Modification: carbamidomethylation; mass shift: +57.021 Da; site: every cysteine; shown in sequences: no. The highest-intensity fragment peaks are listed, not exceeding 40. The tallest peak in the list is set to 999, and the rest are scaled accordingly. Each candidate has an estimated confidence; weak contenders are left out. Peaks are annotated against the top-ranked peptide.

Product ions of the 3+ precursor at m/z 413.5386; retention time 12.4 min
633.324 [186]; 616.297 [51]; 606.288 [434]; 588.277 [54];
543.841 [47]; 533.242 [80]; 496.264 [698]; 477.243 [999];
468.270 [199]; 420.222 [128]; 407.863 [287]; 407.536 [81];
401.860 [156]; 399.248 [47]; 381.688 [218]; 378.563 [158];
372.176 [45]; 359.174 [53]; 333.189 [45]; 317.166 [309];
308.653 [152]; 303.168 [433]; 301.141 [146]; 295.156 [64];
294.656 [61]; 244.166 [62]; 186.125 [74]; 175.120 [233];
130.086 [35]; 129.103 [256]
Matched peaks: y1 +R 175.120 | y3 +AS 333.189 | y4 +S 420.222 | y5 +G 477.243 | y6 +E 606.288 | y7++ +H 372.176 | b5 496.264 | b6 +H 633.324 | b6++ 317.166 | b7++ +E 381.688 | y6-H2O 588.277 | y11-NH3++ 533.242 | b6-NH3 616.297 | b6-NH3++ 308.653 | a5 468.270 | parent-H2O+++ 407.536 | parent-NH3+++ 407.863
Peptide: RPGANHEGSASR - very strong
Mods: none; Calculated monoisotopic mass: 1237.5912 Da; Mass error: +2.2 ppm; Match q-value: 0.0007; Organism: Homo sapiens; Precursor neutral mass: 1237.594 Da; Order not shown by the fragments: R1-N5, A10-S11

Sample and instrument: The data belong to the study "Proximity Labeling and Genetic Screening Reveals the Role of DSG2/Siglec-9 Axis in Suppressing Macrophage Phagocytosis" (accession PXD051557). Taxon: Homo sapiens. Sample conditions: strain: A375 melanoma cell line; material: cells; extract: streptavidin enrichment of biotinylated proteins. Proteolysis: trypsin. Fragmentation was carried out by HCD, with Q Exactive as the instrument.